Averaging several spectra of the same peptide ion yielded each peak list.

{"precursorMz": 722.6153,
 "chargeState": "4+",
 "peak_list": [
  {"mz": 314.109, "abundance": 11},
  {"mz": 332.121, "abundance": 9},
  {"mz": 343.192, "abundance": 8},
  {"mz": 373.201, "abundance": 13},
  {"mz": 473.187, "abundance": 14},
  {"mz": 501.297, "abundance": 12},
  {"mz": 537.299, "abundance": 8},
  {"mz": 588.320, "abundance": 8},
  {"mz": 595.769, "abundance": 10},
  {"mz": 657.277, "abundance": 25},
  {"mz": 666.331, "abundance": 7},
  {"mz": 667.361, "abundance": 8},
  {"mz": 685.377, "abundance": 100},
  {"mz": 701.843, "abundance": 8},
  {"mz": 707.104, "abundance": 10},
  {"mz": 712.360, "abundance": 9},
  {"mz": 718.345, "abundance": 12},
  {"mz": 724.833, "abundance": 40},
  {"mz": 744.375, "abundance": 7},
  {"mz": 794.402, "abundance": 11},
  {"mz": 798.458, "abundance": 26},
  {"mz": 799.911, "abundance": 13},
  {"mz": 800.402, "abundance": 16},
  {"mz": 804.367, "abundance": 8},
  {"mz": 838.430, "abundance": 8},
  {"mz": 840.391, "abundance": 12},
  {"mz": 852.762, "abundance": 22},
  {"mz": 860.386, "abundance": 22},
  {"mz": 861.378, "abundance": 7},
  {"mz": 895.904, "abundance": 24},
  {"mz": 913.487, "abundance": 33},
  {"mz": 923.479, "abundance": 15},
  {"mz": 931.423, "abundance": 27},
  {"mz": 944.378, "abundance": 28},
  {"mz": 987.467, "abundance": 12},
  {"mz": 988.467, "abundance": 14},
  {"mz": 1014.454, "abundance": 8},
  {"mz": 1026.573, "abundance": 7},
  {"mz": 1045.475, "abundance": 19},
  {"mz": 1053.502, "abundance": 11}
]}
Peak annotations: y6 (685.38), y8 (913.49), b18^2+ (931.42), y7 (798.46), b6 (657.28), b17^2+ (895.90), y24^3+ (852.76), b16^2+ (860.39), b20^2+ (1045.48), y15^2+ isotope (800.40), y15^2+ (799.91), y3 (373.20), p-17^4+ (718.35), y4 (501.30), b3-18 (314.11), b11^2+ (595.77), b3 (332.12), y5 (588.32), y6^2+ (343.19), y6-18 (667.36), b13^2+ (701.84), y21^3+ (744.38), y9 (1026.57)
Proposed peptide: PSM[Oxidation]PDIPGIEHVIDSDAALDLPSKPEK (near certain, 99%)
Mods: oxidation on M3; Bonds covered: 14 of 26

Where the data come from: Organism: Zea mays. Which fragmentation method? CID.